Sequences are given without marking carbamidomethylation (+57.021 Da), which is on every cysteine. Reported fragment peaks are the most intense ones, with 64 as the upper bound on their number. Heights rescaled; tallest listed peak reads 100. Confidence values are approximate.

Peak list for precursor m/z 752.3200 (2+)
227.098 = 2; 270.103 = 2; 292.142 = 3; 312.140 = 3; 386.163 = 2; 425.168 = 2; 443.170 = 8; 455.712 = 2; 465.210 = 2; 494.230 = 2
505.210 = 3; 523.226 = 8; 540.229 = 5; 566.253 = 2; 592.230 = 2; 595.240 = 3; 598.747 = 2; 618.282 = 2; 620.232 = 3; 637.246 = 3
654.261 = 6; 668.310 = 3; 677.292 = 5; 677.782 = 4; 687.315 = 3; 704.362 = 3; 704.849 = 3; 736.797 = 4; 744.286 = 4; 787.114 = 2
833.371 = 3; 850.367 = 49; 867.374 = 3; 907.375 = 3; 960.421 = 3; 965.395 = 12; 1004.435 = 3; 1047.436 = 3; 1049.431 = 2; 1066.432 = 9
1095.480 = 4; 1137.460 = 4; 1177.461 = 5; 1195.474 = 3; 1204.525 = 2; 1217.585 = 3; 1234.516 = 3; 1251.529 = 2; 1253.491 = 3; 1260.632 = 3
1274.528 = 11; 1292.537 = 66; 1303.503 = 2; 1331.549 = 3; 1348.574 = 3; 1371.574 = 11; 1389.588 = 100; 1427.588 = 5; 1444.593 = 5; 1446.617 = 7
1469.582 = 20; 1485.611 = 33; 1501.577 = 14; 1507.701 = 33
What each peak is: 1389.588 y12 | 1292.537 y11 | 850.367 y7 | 965.395 y8 | 1371.574 y12-H2O | 1274.528 y11-H2O | 1066.432 y9 | 523.226 y4 | 654.261 b6 | 1177.461 y10-H2O | 540.229 int. PPETD | 1195.474 y10 | 1348.574 b12 | 1331.549 b12-NH3 | 505.210 y4-H2O | 637.246 b6-NH3 | 386.163 y3 | 465.210 int. PTEH | 566.253 int. PTEHT
Rank 1: NPPETDPTEHTEH
ID confidence: 99%
Formula: C62H90N18O26; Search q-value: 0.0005; Protein: Carboxylesterase 1C (Ces1c, P23953); Residues: 541-553; Termini: one end was not made by the enzyme

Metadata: Sample organism: Mus musculus. Enzymatic digestion was performed using trypsin. The mass spectrometer was timsTOF Pro. Multiply charged fragments may be listed at their singly charged m/z, since the data were charge-deconvoluted.